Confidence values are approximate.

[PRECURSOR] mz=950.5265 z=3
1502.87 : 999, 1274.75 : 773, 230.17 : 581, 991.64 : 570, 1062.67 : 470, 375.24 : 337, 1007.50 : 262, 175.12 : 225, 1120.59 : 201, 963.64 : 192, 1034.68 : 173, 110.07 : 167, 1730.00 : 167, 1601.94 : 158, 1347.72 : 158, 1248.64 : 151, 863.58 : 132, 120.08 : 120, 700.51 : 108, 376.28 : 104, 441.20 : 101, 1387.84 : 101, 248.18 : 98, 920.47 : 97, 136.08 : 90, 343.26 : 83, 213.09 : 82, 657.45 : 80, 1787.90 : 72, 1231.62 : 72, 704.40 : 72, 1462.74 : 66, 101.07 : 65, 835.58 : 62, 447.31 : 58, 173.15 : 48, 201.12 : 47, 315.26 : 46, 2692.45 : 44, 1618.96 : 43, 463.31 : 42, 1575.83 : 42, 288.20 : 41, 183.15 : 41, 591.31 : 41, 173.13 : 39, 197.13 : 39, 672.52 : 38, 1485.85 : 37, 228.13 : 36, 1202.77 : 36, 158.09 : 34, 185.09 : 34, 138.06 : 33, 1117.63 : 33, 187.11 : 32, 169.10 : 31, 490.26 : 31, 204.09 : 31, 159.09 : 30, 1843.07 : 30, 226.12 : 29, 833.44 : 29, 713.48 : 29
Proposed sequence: [TMT6plex]-LK[TMT6plex]YQAPDIDVQLSSELTDSLR
Probability: 99%
Modifications: a TMT 6/10/11-plex tag on the N-terminus and a TMT 6/10/11-plex tag on K2
Elemental formula: C120[13C]8H211N29[15N]2O41
Calculated monoisotopic mass: 2848.5588 Da
Matched intensity: 86%
Cleavages seen: 19 of 20
Protein match: Ribosome biogenesis protein NOP53 (NOP53, Q9NZM5)
Taxon: Homo sapiens
Precursor neutral mass: 2848.558 Da
Order not fixed by the main ion series: P6-D7
Labelled peaks:
b9	1502.87
b7	1274.75
intact tag	230.17
b4	991.64
b5	1062.67
y3	375.24
y9	1007.50
y1	175.12
y10	1120.59
a4	963.64
a5	1034.68
b11	1730.00
b10	1601.94
y12	1347.72
y11	1248.64
b3	863.58
b2	700.51
internal-PDID	441.20
b8	1387.84
y8	920.47
Y immonium	136.08
b1	343.26
internal-PD	213.09
y16	1787.90
y11-NH3	1231.62
y6	704.40
y13	1462.74
Q immonium	101.07
a3	835.58
internal-LS	201.12
a1	315.26
y14	1575.83
y2	288.20
y5	591.31
internal-LS-CO	173.13
a2	672.52
b9-NH3	1485.85
internal-VQ	228.13
y1-NH3	158.09
internal-PD-CO	185.09
internal-AP	169.10
y4	490.26
b12	1843.07
y7	833.44

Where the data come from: organism=Homo sapiens. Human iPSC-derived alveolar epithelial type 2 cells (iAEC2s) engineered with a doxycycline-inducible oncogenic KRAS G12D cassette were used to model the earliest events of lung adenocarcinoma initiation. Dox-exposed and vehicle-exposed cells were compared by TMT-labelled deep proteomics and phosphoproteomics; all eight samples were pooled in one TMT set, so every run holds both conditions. Sample conditions: strain: iPSC line with NKX2-1 GFP and SFTPC tdTomato reporters; material: iPSC-derived alveolar epithelial type 2 cells; genotype: doxycycline-inducible KRAS G12D in AAVS1; extract: whole proteome; tmt mix: doxycycline vs vehicle. Digestion of the proteins employed trypsin. Note that the instrument was Q Exactive HF-X. Multiply charged fragments may be listed at their singly charged m/z, since the data were charge-deconvoluted.